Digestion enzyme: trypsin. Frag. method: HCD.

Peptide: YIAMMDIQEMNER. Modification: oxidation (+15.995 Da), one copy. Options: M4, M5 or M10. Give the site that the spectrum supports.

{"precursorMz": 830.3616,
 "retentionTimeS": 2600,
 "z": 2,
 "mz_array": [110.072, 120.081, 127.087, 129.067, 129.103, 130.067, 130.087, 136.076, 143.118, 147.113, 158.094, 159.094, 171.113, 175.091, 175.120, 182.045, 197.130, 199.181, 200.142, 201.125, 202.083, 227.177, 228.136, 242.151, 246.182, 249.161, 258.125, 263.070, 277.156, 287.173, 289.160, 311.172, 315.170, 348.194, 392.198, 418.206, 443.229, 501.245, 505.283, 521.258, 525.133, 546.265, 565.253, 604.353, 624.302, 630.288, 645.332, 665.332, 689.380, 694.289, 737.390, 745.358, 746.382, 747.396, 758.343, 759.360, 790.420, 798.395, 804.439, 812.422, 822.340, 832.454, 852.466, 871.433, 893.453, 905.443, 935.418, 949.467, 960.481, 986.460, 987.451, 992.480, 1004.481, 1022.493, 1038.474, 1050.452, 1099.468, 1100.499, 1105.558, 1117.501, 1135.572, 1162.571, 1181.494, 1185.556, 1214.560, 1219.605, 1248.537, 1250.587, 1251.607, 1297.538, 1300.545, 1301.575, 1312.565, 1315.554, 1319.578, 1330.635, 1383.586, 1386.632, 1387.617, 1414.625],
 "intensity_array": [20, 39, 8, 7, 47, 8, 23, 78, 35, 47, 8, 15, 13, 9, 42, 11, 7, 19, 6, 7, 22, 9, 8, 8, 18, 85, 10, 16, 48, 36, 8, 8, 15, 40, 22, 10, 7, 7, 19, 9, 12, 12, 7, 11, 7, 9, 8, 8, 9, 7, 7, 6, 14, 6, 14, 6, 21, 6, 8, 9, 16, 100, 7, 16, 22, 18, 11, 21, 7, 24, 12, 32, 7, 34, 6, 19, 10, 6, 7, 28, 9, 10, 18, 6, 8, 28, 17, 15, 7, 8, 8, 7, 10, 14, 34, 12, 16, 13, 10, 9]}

The ion evidence from y6 at 822.340, y7 at 935.418 and y8 at 1050.452 matches a modified M10 and not a modification on M5. Ion evidence (y6 at 822.340, y8 at 1050.452 and y9 at 1181.494) fits M10, not M4. The peptide is YIAMMDIQEM[Oxidation]NER, with the modification on M10.

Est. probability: 99%
Explained peaks: 136.076 imm Y, 158.094 y1-NH3, 175.120 y1, 249.161 a2, 277.156 b2, 348.194 b3, 418.206 y3, 501.245 y4-CH4SO, 630.288 y5-CH4SO, 694.289 y5, 758.343 y6-CH4SO, 822.340 y6, 871.433 y7-CH4SO, 935.418 y7, 986.460 y8-CH4SO, 1050.452 y8, 1117.501 y9-CH4SO, 1181.494 y9, 1248.537 y10-CH4SO, 1319.578 y11-CH4SO, 1383.586 y11